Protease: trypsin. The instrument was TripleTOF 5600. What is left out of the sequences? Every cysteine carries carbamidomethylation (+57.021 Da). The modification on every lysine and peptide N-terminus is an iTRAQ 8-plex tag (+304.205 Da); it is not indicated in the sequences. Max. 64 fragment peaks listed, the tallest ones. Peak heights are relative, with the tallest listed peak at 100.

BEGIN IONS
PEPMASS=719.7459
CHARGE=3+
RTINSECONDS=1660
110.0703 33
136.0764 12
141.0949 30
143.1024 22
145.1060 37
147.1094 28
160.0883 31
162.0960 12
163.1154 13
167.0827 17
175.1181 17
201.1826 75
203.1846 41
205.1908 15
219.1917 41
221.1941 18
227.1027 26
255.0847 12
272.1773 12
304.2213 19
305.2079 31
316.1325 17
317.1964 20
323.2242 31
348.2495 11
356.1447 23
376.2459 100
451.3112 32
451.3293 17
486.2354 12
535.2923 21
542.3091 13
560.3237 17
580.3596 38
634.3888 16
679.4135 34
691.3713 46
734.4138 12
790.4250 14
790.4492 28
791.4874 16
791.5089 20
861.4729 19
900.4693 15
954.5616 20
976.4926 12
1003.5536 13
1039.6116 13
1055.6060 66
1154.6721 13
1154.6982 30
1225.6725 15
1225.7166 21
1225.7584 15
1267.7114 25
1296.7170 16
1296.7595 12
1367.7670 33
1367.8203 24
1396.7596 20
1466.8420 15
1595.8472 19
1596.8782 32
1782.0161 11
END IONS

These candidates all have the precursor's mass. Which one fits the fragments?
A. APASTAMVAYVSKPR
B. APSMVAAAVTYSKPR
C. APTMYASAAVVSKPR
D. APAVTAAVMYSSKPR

B (APSMVAAAVTYSKPR).

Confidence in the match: 99%
Explained peaks: {"imm Y": 136.0764, "y1": 175.1181, "internal PSM": 316.1325, "a1": 348.2495, "b1": 376.2459, "internal PSMVA": 486.2354, "b3": 560.3237, "b4": 691.3713, "b5": 790.4492, "y4": 791.5089, "b6": 861.4729, "y5": 954.5616, "b8": 1003.5536, "y6": 1055.6060, "y7": 1154.6721, "y8": 1225.7166, "y9": 1296.7595, "y10": 1367.8203, "y11": 1466.8420, "y14": 1782.0161}